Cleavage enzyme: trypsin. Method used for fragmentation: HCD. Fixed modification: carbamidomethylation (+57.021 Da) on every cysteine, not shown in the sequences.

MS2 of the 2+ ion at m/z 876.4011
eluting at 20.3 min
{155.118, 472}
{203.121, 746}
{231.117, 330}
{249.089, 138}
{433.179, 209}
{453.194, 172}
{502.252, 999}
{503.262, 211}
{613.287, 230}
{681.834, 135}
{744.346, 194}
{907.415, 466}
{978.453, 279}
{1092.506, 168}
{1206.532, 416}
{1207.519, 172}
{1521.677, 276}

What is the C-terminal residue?
Lysine (K).

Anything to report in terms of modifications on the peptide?
No, none to report.

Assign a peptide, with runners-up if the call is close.
  VMSDINNAYNQPEEK - 0.99

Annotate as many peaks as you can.
203.121 [a2]; 231.117 [b2]; 433.179 [b4]; 502.252 [y4]; 613.287 [y5-NH3]; 744.346 [y6]; 907.415 [y7]; 978.453 [y8]; 1092.506 [y9]; 1206.532 [y10]; 1521.677 [y13]

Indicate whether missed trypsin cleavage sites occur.
It has none.

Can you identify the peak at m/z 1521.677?
m/z 1521.677 = y13; the last 13 residues (SDINNAYNQPEEK), charge 1+.

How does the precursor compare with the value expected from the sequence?
The theoretical value, m/z 876.3989, yields a relative error of +2.5 ppm.